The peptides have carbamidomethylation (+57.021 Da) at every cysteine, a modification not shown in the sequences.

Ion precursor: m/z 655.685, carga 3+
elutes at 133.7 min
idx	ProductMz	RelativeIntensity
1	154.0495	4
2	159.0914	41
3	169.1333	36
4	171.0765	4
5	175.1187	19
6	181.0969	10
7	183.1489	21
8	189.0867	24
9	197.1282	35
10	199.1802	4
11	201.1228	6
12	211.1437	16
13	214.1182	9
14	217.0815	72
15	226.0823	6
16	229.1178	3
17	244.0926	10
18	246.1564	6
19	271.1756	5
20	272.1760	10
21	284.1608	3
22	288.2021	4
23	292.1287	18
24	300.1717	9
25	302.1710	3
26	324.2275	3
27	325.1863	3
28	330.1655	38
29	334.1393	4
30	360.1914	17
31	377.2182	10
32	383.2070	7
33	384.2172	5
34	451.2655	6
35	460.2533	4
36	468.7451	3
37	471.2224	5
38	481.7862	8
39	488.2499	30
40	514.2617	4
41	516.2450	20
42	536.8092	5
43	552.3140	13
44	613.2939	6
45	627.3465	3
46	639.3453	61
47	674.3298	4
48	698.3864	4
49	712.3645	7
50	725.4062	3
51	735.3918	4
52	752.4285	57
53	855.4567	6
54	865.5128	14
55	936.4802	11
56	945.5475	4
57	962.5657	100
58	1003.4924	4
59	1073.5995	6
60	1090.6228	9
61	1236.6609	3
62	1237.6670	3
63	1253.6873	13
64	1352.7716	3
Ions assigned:
- 175.1187: y1 +R
- 288.2021: y2 +L
- 451.2655: y3 +Y
- 552.3140: y4 +T
- 639.3453: y5 +S
- 752.4285: y6 +I
- 865.5128: y7 +L
- 962.5657: y8 +P
- 481.7862: y8(2+)
- 1090.6228: y9 +Q
- 1253.6873: y10 +Y
- 627.3465: y10(2+)
- 725.4062: y12(2+) +PV
- 217.0815: b2 +SE
- 330.1655: b3 +L
- 516.2450: b4 +W
- 613.2939: b5 +P
- 712.3645: b6 +V
- 1003.4924: b8 +YQ
- 271.1756: y2-17
- 945.5475: y8-17
- 1073.5995: y9-17
- 536.8092: y9-18(2+)
- 1236.6609: y10-17
- 189.0867: a2
- 302.1710: a3
- 488.2499: a4
- 169.1333: int(PV-28)
- 183.1489: int(PL-28)
- 197.1282: int(PV)
- 201.1228: int(IS)
- 211.1437: int(PL)
- 272.1760: int(LW-28)
- 292.1287: int(YQ)
- 300.1717: int(LW)
- 324.2275: int(PLI)
- 360.1914: int(PVY)
- 383.2070: int(WPV)
- 698.3864: int(PVYQPL)
- 159.0914: imm W
- 1237.6670: y10-17+i
Likeliest peptide: SELWPVYQPLISTYLR (confidence 0.99)
Modified residues: none
Formula: C94H141N21O25
Share of listed intensity explained: 86%
Precursor neutral mass: 1964.033 Da
Order taken from the database: S1-E2

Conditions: Species listed for the study: Alteromonas macleodii and Ruegeria pomeroyi DSS-3. Enzymatic digestion was performed using trypsin. Recorded on Orbitrap Fusion.